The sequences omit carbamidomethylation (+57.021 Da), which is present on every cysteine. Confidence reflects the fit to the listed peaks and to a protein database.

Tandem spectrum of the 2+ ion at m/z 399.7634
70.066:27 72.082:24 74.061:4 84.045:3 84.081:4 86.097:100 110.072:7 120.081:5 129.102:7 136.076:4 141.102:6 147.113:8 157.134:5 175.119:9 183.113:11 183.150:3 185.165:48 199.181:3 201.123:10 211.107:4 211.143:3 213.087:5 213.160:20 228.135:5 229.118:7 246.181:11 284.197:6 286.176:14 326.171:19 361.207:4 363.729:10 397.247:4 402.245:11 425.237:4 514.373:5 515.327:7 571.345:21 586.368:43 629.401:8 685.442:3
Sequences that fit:
1. LVALGAVR (fairly high)
Chemical formula: C36H67N11O9
Precursor mass error: -0.1 ppm
Intensity explained: 55%
Cleavages seen: 5 of 7
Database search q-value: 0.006
Measured neutral mass: 797.512 Da
Residues whose order the peaks leave open: G5-V7
Interpreted peaks:
y1	175.119
y4	402.245
y5	515.327
y6	586.368
y7	685.442
b2	213.160
b3	284.197
a2	185.165
int(GAV)	228.135
V immonium	72.082
L/I immonium	86.097

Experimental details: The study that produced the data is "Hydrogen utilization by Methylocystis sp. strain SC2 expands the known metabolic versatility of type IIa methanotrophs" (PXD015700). The sample material stems from Methylocystis hydrogenophila. The sample: strain: SC2; material: cells. The protease used was trypsin. Data acquired on Q Exactive.